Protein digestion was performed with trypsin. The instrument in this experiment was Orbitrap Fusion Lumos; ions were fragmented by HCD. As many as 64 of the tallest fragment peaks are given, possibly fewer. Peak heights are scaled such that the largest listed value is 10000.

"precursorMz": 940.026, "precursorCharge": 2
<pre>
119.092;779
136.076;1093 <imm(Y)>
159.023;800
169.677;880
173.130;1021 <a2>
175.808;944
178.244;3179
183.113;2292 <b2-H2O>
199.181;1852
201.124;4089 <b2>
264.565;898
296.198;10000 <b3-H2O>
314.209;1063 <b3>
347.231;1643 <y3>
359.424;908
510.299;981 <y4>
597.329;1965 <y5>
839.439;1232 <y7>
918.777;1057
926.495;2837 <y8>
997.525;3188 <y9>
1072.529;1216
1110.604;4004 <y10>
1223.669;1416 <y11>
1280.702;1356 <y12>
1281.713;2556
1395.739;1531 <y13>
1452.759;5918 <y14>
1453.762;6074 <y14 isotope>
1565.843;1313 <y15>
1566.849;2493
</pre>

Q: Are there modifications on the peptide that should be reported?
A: Yes, deamidation on N6.

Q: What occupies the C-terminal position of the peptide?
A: Lysine, written K.

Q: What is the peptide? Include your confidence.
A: VTIIGN(deam)GLLASELSYSIK, highly likely, 95%

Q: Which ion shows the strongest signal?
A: The m/z 296.198 peak is b3-H2O, meaning the first 3 residues (VTI), charge 1+ after loss of water.

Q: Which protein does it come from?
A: Pyr_redox_2 domain-containing protein (wah-1, Q9U229), residues 413 to 430 (other genes whose proteins hold it: 1).

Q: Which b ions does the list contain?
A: b2 and b3.